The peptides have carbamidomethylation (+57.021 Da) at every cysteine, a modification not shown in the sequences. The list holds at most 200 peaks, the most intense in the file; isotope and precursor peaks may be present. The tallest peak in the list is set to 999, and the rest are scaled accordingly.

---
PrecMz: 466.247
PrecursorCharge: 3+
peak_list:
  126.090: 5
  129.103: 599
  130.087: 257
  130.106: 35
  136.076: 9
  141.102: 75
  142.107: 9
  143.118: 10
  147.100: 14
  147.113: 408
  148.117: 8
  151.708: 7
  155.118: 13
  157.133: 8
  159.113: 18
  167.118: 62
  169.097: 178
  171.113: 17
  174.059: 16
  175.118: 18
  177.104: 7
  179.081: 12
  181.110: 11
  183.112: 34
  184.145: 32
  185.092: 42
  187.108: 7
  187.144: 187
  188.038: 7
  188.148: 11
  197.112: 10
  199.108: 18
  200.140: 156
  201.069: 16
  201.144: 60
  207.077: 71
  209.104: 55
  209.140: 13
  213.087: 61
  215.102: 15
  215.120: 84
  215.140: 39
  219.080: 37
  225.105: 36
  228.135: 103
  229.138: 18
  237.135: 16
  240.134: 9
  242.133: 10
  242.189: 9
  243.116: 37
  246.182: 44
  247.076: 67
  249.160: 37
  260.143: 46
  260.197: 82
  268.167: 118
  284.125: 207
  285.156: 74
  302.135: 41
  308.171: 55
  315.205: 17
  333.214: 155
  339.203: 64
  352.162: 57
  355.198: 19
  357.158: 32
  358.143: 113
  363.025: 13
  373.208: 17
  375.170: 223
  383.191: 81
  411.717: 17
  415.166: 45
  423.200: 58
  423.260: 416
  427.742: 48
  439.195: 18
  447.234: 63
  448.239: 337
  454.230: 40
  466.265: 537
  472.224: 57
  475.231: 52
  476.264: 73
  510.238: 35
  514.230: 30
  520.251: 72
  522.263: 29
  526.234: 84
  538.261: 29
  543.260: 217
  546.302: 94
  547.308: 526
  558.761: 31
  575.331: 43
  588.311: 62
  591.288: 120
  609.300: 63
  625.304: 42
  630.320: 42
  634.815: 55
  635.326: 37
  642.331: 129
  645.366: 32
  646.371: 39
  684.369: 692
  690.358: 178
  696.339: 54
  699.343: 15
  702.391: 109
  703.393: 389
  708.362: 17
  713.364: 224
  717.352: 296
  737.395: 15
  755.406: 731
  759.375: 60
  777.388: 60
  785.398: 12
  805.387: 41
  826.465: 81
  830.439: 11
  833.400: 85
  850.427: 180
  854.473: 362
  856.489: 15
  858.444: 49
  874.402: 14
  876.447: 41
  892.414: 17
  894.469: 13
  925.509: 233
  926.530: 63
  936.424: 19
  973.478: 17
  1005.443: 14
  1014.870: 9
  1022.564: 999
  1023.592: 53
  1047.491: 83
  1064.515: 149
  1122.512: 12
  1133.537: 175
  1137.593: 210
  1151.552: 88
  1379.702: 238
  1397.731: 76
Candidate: KMDPAVAHVDSVK
Match confidence: 99%
Also possible: nothing close
Modifications: none
Backbone bonds with an ion: 12 of 12
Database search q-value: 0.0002
Order not fixed by the main ion series: none
What each peak is: 147.11 [y1] | 246.18 [y2] | 333.21 [y3] | 448.24 [y4] | 547.31 [y5] | 684.37 [y6] | 755.41 [y7] | 854.47 [y8] | 427.74 [y8²⁺] | 925.51 [y9] | 1022.56 [y10] | 1137.59 [y11] | 634.82 [y12²⁺] | 260.14 [b2] | 375.17 [b3] | 472.22 [b4] | 543.26 [b5] | 642.33 [b6] | 713.36 [b7] | 850.43 [b8] | 1064.52 [b10] | 1151.55 [b11] | 129.10 [y1-H2O] | 130.09 [y1-NH3] | 315.21 [y3-H2O] | 737.40 [y7-H2O] | 242.13 [b2-H2O] | 243.12 [b2-NH3] | 357.16 [b3-H2O] | 358.14 [b3-NH3] | 179.08 [b3-H2O²⁺] | 526.23 [b5-NH3] | 625.30 [b6-NH3] | 696.34 [b7-NH3] | 833.40 [b8-NH3] | 1047.49 [b10-NH3] | 1133.54 [b11-H2O] | 141.10 [internal PA-CO] | 143.12 [internal AV-CO] | 159.11 [internal SV-CO] | 169.10 [internal PA] | 171.11 [internal AV] | 181.11 [internal AH-CO] | 185.09 [internal DP-CO] | 187.11 [internal SV] | 209.10 [internal AH] | 209.14 [internal HV-CO] | 213.09 [internal DP] | 215.10 [internal VD] | 219.08 [internal MD-CO] | 237.14 [internal HV] | 247.08 [internal MD] | 268.17 [internal PAV] | 284.13 [internal DPA] | 302.14 [internal VDS] | 308.17 [internal VAH] | 339.20 [internal PAVA] | 352.16 [internal HVD] | 383.19 [internal DPAV] | 415.17 [internal MDPA] | 423.20 [internal AHVD] | 439.20 [internal HVDS] | 476.26 [internal PAVAH] | 575.33 [internal PAVAHV] | 130.11 [y1-H2O M+1] | 142.11 [internal PA-CO M+1] | 148.12 [y1 M+1]

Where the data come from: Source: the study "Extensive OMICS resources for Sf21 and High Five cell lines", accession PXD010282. Organisms in this study: Spodoptera frugiperda and Trichoplusia ni. Sample details: strain: High Five; material: cells; extract: tryptic peptides, high pH reversed-phase prefractionated; method: MaxQuant Andromeda peak list, HCD FTMS. For digestion, trypsin was used. Fragment m/z values are singly charged equivalents where a charge could be assigned, and as recorded otherwise.